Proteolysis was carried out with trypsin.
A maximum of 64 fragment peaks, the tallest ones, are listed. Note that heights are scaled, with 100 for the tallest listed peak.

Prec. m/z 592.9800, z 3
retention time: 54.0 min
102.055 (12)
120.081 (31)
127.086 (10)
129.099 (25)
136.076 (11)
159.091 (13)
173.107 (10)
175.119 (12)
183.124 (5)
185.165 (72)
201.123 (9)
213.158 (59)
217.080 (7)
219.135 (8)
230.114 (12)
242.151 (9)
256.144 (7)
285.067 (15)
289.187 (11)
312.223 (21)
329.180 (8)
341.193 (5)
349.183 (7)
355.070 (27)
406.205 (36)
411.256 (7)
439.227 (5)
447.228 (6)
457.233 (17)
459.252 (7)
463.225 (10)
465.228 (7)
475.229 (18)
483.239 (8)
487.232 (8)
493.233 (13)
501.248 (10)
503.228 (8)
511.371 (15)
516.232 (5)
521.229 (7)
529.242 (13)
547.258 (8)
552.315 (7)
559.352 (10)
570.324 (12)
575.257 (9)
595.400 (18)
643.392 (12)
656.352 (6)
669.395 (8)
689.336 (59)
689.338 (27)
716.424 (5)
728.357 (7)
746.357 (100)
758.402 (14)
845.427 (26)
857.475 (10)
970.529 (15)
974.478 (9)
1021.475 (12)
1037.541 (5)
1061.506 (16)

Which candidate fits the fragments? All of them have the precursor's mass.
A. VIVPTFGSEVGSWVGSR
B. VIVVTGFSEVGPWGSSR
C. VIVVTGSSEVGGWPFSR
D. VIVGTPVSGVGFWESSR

Answer B: VIVVTGFSEVGPWGSSR. A count of matched b and y ions gives 3 for A, 9 for B, 3 for C and 4 for D.

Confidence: 0.99
Peak annotations: 746.36 -> y7 | 185.17 -> a2 | 689.34 -> y6 | 213.16 -> b2 | 406.21 -> y4 | 120.08 -> immonium F | 845.43 -> y8 | 1061.51 -> y10 | 159.09 -> immonium W | 102.06 -> immonium E | 175.12 -> y1 | 575.26 -> y5-NH3 | 201.12 -> internal-VT | 974.48 -> y9 | 217.08 -> internal-SE | 349.18 -> y3